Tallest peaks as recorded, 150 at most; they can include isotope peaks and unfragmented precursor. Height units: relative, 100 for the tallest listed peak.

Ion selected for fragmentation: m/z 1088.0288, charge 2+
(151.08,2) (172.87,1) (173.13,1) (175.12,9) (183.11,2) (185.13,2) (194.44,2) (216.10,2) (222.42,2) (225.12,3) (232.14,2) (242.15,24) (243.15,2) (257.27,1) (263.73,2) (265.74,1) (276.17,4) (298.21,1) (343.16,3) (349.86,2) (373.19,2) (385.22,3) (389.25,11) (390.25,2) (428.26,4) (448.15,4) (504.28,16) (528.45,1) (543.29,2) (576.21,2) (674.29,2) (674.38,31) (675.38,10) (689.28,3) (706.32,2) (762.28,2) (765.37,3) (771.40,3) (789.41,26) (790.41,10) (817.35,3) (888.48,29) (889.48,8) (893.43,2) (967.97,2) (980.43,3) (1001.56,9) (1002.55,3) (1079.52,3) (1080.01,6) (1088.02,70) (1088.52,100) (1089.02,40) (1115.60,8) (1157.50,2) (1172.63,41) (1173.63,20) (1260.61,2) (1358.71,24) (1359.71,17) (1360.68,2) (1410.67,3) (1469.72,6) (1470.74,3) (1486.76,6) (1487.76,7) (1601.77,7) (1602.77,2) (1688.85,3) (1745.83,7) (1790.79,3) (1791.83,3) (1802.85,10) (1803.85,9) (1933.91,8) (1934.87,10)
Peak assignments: y1 at 175.12 | b2-NH3 at 225.12 | b2 at 242.15 | b2 iso1 at 243.15 | y2 at 276.17 | b3 at 373.19 | y3 at 389.25 | y3 iso1 at 390.25 | y4 at 504.28 | y6 at 674.38 | y6 iso1 at 675.38 | b7 at 689.28 | y7-H2O at 771.40 | y7 at 789.41 | y7 iso1 at 790.41 | b8 at 817.35 | y8 at 888.48 | y8 iso1 at 889.48 | y17-NH3^2 at 893.43 | y9 at 1001.56 | y9 iso1 at 1002.55 | precursor-NH3^2 at 1079.52 | precursor-NH3^2 iso1 at 1080.01 | precursor^2 at 1088.02 | precursor^2 iso1 at 1088.52 | precursor^2 iso2 at 1089.02 | y10 at 1115.60 | y11 at 1172.63 | y11 iso1 at 1173.63 | y12 at 1358.71 | y12 iso1 at 1359.71 | y13-NH3 at 1469.72 | y13 at 1486.76 | y13 iso1 at 1487.76 | y14 at 1601.77 | y14 iso1 at 1602.77 | y15 at 1688.85 | y16 at 1745.83 | y17 at 1802.85 | y17 iso1 at 1803.85 | y18 at 1933.91
Peptide call: LQMGGSDQWGNIVN(+0.98)GIDLTR [0.99]
Chemical formula: C92H147N27O32S; Calculated monoisotopic mass: 2174.0426 Da; Bond coverage: 17 of 19; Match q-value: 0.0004; Measured neutral mass: 2174.043 Da; Residues whose order the peaks leave open: L1-Q2, G15-I16

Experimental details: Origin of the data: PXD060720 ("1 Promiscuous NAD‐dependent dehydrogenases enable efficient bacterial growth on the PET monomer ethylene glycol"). Organism(s): Paracoccus denitrificans SD1. Sample conditions: material: cells. Enzymatic digestion was performed using trypsin. Which instrument and fragmentation? Orbitrap Exploris 480 and HCD.